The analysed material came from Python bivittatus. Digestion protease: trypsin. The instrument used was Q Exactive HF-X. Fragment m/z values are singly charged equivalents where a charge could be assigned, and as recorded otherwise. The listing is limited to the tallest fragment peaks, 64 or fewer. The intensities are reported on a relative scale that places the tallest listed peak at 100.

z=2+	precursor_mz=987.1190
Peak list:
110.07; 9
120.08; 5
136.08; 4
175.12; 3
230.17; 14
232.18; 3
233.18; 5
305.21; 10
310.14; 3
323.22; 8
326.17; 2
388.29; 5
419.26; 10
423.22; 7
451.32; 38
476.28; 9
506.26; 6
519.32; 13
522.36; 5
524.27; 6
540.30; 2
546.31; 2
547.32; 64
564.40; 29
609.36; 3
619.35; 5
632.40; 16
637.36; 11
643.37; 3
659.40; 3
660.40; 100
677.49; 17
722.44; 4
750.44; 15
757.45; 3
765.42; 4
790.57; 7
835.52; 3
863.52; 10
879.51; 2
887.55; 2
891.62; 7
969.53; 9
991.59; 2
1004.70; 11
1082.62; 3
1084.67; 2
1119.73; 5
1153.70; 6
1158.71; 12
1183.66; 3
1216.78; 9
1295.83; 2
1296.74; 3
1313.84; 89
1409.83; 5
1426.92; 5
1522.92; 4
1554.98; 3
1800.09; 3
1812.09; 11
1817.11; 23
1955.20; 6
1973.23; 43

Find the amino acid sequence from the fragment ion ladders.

Precursor m/z 987.1190 at 2+ works out to 1972.223 Da neutral mass.

Reading the y ions from the C-terminus, with water plus a proton (19.018) as the start:
y1 451.32: +432.30 = K(+304.21)
y2 564.40: +113.08 = L/I
y3 677.49: +113.09 = L/I
y4 790.57: +113.08 = L/I
y5 891.62: +101.05 = T
y6 1004.70: +113.08 = L/I
y7 1119.73: +115.03 = D
y8 1216.78: +97.05 = P
y9 1313.84: +97.06 = P
y10 1426.92: +113.08 = L/I
y ion 1554.98: +128.06 = possibly Q, or A + G (order not shown)
Delta (MH+ - last y): 418.25 = N with the terminal +304.21

b ions read from the N-terminal end; the starting point is a proton (1.007):
b1 419.26: +418.25 = N with the terminal +304.21
b2 476.28: +57.02 = G
b3 547.32: +71.04 = A
b4 660.40: +113.08 = L/I
b5 757.45: +97.05 = P
b7 969.53: +212.08 = possibly D + P (order not shown)
b8 1082.62: +113.09 = L/I
b9 1183.66: +101.04 = T
b10 1296.74: +113.08 = L/I
b11 1409.83: +113.09 = L/I
b12 1522.92: +113.09 = L/I
From: last b ion; to: whole peptide (MH+ - H2O); difference: 432.30 = K(+304.21)

Sequence matched: (+304.21)-NGALPPDLTLILK(+304.21) (theoretical mass 1972.222 Da). The steps do not tell L from I, so the letters chosen there are not shown by the ladders.

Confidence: near certain, 99%
Peak assignments: cleaved tag at 305.21 | internal-PPD at 310.14 | internal-PDL at 326.17 | b1 at 419.26 | internal-LPPD at 423.22 | y1 at 451.32 | b2 at 476.28 | a3 at 519.32 | internal-PPDLT at 524.27 | internal-PDLTL at 540.30 | b3 at 547.32 | y2 at 564.40 | a4 at 632.40 | internal-PPDLTL at 637.36 | b4-NH3 at 643.37 | b4 at 660.40 | y3 at 677.49 | b5 at 757.45 | y4 at 790.57 | y5 at 891.62 | b7 at 969.53 | y6 at 1004.70 | b8 at 1082.62 | y7 at 1119.73 | b9 at 1183.66 | y8 at 1216.78 | y9-H2O at 1295.83 | b10 at 1296.74 | y9 at 1313.84 | b11 at 1409.83 | y10 at 1426.92 | b12 at 1522.92 | y12 at 1554.98 | precursor at 1973.23